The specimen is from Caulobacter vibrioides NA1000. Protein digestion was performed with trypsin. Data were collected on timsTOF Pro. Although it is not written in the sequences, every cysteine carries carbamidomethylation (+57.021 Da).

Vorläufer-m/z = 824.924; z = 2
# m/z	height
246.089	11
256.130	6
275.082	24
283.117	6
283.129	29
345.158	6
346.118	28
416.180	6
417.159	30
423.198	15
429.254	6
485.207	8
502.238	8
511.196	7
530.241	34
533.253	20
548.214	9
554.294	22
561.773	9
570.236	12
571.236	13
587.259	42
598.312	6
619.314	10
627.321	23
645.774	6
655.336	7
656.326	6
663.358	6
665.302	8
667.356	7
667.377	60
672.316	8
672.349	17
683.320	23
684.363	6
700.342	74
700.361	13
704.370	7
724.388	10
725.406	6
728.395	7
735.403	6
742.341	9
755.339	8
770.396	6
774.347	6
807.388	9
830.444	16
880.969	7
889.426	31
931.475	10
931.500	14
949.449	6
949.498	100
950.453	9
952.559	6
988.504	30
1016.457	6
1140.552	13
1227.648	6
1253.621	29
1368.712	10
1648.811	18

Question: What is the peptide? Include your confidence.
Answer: NCAALGIPAGTNIIYT (99%)

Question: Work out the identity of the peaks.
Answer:
  275.082 b2
  283.129 y2
  346.118 b3
  417.159 b4
  530.241 b5
  554.294 PAGTNI internal
  570.236 b6-NH3
  587.259 b6
  672.349 a7
  683.320 b7-NH3
  700.342 b7
  724.388 y6
  931.500 y9-H2O
  949.498 y9
  1140.552 b12
  1253.621 b13

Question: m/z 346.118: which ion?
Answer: m/z 346.118 is assigned as b3, that is, the first 3 residues (NCA), charge 1+.

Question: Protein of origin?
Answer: TonB-dependent outer membrane receptor ChvT (chvT, A0A0H3CCA6), residues 798 to 813.

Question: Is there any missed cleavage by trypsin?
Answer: Zero missed sites.